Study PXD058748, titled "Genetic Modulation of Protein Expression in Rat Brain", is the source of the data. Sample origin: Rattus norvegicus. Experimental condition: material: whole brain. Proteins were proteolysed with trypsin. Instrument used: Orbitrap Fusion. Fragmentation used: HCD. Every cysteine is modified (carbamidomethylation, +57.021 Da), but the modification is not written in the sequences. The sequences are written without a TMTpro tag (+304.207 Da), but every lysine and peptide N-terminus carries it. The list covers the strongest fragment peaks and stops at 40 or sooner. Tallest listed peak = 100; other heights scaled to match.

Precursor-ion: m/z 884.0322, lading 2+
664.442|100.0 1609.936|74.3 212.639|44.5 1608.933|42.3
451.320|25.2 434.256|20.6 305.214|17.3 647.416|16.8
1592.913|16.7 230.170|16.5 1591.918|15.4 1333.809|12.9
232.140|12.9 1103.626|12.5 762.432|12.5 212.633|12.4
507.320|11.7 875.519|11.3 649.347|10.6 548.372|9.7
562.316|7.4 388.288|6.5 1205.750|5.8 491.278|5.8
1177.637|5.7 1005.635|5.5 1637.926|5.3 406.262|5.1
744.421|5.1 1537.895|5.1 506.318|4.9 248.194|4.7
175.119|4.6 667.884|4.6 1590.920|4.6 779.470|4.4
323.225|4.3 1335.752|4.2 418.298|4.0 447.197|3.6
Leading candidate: EGASILLDGRK, near certain
Mods: only the fixed ones
Precursor error: -2.8 ppm
Cleavages seen: 9 of 10
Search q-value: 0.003
From protein: Methylmalonate-semialdehyde/malonate-semialdehyde dehydrogenase [acylating], mitochondrial (Aldh6a1, Q02253)
Species: Rattus norvegicus
Measured neutral mass: 1766.050 Da
Order not shown by the fragments: G9-R10
Explained peaks: 305.214 = whole tag, 406.262 = a1, 434.256 = b1, 451.320 = y1, 491.278 = b2, 562.316 = b3, 647.416 = y3-NH3, 649.347 = b4, 664.442 = y3, 744.421 = b5-H2O, 762.432 = b5, 779.470 = y4, 875.519 = b6, 1005.635 = y6, 1103.626 = b8, 1205.750 = y8, 1333.809 = y10